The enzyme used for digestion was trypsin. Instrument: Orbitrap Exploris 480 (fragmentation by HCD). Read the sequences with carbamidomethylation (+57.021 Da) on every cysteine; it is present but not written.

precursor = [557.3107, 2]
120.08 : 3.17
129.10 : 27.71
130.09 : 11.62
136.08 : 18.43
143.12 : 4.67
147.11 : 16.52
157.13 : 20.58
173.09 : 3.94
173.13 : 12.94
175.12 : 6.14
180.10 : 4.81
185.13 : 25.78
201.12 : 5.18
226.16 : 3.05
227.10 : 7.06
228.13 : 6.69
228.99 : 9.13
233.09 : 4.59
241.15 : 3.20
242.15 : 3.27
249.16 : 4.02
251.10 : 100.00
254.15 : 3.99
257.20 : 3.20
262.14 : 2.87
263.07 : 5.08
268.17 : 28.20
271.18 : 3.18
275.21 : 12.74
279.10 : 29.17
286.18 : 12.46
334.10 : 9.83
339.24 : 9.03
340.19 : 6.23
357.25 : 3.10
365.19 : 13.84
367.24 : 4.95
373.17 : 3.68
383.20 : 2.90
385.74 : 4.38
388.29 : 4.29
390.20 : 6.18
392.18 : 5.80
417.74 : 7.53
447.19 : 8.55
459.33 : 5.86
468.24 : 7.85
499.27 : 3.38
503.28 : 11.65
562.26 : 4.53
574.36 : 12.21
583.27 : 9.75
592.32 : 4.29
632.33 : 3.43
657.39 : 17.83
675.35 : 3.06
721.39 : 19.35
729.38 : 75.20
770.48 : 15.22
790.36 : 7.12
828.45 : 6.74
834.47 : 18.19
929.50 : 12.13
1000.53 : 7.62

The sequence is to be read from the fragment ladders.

Precursor m/z = 557.3107, charge = 2+, neutral mass = 1112.607 Da.

With water plus a proton (19.018) as the starting point, the y ladder from the C-terminus reads:
y1 147.11: +128.09 = K
y2 262.14: +115.03 = D
y3 390.20: +128.06 = Q
y4 503.28: +113.08 = L/I
y5 632.33: +129.05 = E
y6 729.38: +97.05 = P
y7 828.45: +99.07 = V
y8 929.50: +101.05 = T
y9 1000.53: +71.03 = A
Taking the last y ion from MH+ leaves 113.08 = L/I

Starting from a proton (1.007), the b series reads from the N-terminus:
b2 185.13: +184.12 = perhaps A + L/I (order unknown)
b3 286.18: +101.05 = T

matched_peptide = IATVPELQDK; calculated_mass = 1112.608 Da. The ladders do not distinguish L from I.

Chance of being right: 99%
Peak identities: 129.10 y1-H2O, 130.09 y1-NH3, 147.11 y1, 157.13 a2, 185.13 b2, 262.14 y2, 268.17 b3-H2O, 286.18 b3, 340.19 int. PEL, 365.19 y6(2+), 367.24 b4-H2O, 373.17 y3-NH3, 390.20 y3, 503.28 y4, 583.27 int. PELQD, 632.33 y5, 729.38 y6, 828.45 y7, 834.47 b8-H2O, 929.50 y8, 1000.53 y9